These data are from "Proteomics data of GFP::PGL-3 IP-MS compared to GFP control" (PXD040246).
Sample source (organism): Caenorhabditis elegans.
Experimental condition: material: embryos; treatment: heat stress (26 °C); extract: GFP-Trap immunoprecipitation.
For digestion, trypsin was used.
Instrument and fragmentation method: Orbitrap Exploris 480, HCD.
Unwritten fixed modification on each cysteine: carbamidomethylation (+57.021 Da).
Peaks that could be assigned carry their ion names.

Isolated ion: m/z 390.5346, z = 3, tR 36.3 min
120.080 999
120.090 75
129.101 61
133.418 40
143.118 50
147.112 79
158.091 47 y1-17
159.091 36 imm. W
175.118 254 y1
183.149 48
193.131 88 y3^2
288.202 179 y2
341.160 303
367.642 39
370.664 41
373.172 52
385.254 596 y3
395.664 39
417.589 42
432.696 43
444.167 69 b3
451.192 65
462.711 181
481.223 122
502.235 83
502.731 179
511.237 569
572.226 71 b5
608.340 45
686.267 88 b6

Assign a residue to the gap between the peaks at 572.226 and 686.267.
Spacing 114.041 -> asparagine (N), residue mass 114.043.

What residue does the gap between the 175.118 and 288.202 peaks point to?
gap=113.084; residue=leucine or isoleucine (L/I); residue mass=113.084

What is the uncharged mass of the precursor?
With 1.00728 as the proton mass, (m/z − 1.00728) × 3 = 1168.582 Da.

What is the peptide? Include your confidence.
CPWAGNVPIR
Confidence: 0.99

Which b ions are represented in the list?
b3, b5 and b6.